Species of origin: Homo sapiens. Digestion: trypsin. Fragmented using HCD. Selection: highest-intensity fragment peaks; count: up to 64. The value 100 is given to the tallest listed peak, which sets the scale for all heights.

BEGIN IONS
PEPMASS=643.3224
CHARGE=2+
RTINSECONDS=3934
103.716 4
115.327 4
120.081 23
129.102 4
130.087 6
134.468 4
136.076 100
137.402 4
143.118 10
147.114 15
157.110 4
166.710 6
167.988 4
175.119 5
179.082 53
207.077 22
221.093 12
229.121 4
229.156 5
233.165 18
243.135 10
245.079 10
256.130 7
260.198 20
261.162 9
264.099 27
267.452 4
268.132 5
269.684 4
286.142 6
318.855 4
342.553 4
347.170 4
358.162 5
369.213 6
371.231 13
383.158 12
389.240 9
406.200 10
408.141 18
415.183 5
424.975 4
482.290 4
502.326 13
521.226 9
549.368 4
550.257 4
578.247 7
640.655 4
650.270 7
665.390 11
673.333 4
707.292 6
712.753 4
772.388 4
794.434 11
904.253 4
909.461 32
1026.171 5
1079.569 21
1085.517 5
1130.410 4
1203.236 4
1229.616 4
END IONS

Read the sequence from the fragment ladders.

The precursor at m/z 643.3224 with charge 2+ has a neutral mass of 1284.630 Da.

y ladder, read from the C-terminal end, beginning with water plus a proton (19.018):
y1 147.114: +128.096 = K
y2 260.198: +113.084 = L/I
y3 389.240: +129.042 = E
y4 502.326: +113.086 = L/I
y5 665.390: +163.064 = Y
y6 794.434: +129.044 = E
y7 909.461: +115.027 = D
y9 1079.569: +170.108 = a mass that would fit A + V, or G + L/I
Going from the last y ion to the whole peptide (MH+): 206.07 = Y with the terminal +43.01

b ladder (N-terminus first), start = proton (1.007):
b1 207.077: +206.070 = Y with the terminal +43.01
b2 264.099: +57.022 = G

Joining the ladders at b 264.099 and y 909.461: 113.08 = L/I

Match: (carb)-YGIDEYLELK, calculated mass 1284.624 Da. The ladders do not distinguish L from I.

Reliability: 99%
Peak labels: 129.102 = y(1)-H2O, 130.087 = y(1)-NH3, 136.076 = immonium Y, 147.114 = y(1), 179.082 = a(1), 207.077 = b(1), 229.121 = internal ID, 243.135 = internal LE, 245.079 = internal DE, 260.198 = y(2), 264.099 = b(2), 286.142 = internal GID, 358.162 = internal IDE, 371.231 = y(3)-H2O, 389.240 = y(3), 406.200 = internal EYL, 408.141 = internal DEY, 415.183 = internal GIDE, 502.326 = y(4), 521.226 = internal IDEY, 665.390 = y(5), 794.434 = y(6), 909.461 = y(7), 1079.569 = y(9)